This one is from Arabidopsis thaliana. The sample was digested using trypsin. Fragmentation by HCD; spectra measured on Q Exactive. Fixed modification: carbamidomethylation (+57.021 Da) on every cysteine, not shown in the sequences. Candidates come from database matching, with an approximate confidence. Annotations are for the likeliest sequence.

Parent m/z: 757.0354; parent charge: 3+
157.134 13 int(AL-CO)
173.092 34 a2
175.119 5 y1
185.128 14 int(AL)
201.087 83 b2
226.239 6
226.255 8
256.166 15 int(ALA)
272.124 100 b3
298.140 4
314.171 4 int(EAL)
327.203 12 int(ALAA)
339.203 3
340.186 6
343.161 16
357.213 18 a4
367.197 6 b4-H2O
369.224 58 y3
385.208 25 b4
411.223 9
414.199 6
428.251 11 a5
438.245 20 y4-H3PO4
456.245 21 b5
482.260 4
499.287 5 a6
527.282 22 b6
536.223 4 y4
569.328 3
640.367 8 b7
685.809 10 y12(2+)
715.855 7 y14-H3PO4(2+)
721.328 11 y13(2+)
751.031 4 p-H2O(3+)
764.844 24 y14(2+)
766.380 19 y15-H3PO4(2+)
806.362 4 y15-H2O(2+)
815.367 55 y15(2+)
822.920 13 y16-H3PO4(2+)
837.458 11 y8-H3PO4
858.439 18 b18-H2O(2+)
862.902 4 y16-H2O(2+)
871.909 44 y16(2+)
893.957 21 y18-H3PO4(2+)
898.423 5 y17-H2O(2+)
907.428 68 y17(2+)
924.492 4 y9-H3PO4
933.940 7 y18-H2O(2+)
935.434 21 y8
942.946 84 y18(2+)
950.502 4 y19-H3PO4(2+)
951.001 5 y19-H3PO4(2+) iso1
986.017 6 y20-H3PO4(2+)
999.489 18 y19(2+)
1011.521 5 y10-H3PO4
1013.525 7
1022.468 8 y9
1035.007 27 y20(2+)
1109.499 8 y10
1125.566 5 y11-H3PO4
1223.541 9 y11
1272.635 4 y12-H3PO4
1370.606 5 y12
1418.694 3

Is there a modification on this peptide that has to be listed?
Yes, the peptide bears phosphorylation on S19.

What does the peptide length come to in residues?
22 residues.

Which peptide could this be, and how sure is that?
AEALAALTSAFNSSPSSKS(ph)PPR (prob. 0.99)

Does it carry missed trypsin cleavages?
1, located after K18.

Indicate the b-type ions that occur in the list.
b2, b3, b4, b5, b6 and b7.

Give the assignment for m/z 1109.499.
The signal at m/z 1109.499 is annotated y10: the last 10 residues (SSPSSKSPPR), charge 1+.